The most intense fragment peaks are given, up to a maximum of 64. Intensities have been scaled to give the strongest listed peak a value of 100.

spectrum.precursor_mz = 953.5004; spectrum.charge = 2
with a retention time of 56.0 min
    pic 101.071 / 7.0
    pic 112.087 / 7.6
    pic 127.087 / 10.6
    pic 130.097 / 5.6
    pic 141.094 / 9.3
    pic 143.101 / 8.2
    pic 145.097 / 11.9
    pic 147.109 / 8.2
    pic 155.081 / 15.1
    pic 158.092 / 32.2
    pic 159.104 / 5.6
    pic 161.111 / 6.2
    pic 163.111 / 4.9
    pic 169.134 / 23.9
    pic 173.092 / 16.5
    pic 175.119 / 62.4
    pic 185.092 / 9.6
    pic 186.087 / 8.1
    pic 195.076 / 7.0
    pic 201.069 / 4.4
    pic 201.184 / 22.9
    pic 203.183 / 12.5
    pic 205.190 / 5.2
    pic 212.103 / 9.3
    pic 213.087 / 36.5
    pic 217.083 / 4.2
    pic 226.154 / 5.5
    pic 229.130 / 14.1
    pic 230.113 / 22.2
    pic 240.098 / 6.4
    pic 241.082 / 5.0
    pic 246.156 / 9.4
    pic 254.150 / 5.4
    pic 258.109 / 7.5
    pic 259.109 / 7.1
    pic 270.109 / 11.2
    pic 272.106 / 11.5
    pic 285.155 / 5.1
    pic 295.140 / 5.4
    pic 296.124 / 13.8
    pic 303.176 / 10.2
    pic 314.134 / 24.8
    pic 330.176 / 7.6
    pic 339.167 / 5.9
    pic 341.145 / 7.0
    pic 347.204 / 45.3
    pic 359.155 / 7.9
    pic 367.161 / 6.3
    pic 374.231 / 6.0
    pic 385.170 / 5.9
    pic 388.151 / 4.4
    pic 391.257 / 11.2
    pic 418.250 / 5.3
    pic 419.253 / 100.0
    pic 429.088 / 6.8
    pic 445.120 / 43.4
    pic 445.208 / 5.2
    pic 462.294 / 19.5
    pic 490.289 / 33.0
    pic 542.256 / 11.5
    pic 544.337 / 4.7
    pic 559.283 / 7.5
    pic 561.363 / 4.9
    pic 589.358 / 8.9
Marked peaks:
175.119  y1 +R
246.156  y2 +A
347.204  y3 +T
559.283  y5 +PD
419.253  b1 +(+304.21)-N
490.289  b2 +A
589.358  b3 +V
158.092  y1-17
229.130  y2-17
330.176  y3-17
445.208  y4-17
542.256  y5-17
391.257  a1
462.294  a2
561.363  a3
127.087  internal GP-28
145.097  internal TA-28
155.081  internal GP
173.092  internal TA
185.092  internal PD-28
212.103  internal TQ-18
213.087  internal PD
217.083  internal DT
230.113  internal TQ
240.098  internal QE-18
254.150  internal GPV
258.109  internal QE
296.124  internal PDT-18
314.134  internal PDT
341.145  internal TQE-18
359.155  internal TQE
385.170  internal PDTA
101.071  imm Q
112.087  imm R-17
Assignment: (+304.21)-NAVTQEFGPVPDTAR 99%
Chemical formula: C76[13C]7H132N23[15N]O27
Mass error: -1.9 ppm
Backbone bonds with an ion: 7 of 14
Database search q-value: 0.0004
Protein: Aconitate hydratase, mitochondrial (Aco2, Q9ER34)
Protein positions: 634-648
Neutral mass: 1904.986 Da
Residues whose order the peaks leave open: T4-V10, P11-D12

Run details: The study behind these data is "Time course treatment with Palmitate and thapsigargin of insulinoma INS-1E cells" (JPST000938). The biological material was derived from Rattus rattus. Conditions of this sample: material: INS-1E insulinoma cells; strain: INS-1E. For digestion, trypsin was used. Instrument and fragmentation method: LTQ Orbitrap Velos, HCD.